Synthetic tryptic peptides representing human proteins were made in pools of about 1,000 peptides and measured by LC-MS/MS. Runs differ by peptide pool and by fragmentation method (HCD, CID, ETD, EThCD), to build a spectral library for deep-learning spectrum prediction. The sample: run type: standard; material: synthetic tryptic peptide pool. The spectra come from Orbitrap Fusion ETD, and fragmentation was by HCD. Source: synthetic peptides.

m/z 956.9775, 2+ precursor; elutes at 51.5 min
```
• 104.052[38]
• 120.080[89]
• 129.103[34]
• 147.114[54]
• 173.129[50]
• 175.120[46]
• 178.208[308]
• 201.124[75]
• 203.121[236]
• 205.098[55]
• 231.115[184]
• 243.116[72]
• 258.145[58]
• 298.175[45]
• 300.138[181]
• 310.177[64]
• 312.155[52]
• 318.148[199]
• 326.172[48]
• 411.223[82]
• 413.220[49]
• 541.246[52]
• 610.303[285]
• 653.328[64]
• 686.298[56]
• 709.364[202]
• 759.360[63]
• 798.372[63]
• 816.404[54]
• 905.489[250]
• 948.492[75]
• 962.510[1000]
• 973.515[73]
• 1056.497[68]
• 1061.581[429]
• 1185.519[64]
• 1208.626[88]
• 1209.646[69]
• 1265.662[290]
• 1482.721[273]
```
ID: MVSLGC[Carbamidomethyl]GFVGPVVGGWYK
Chance of being right: 0.99
Modified residues: carbamidomethylation on C6
Theoretical neutral mass: 1911.9375 Da
Error: +1.5 ppm
Intensity explained: 77%
Bond coverage: 12 of 17
Measured neutral mass: 1911.940 Da
Termini: one end was not made by the enzyme
Residues whose order the peaks leave open: M1-V2, G5-C6, P11-V12, G14-W16
Labelled peaks: 962.510 y9 | 1061.581 y10 | 1265.662 y12 | 610.303 y5 | 1482.721 y14 | 905.489 y8 | 203.121 a2 | 709.364 y6 | 318.148 b3 | 231.115 b2 | 300.138 b3-H2O | 120.080 imm. F | 1208.626 y11 | 201.124 int SL | 1209.646 y11 13C | 310.177 y2 | 258.145 int SLG | 205.098 int GF | 147.114 y1 | 173.129 int SL-CO | 413.220 b4-H2O | 104.052 imm. M | 129.103 y1-H2O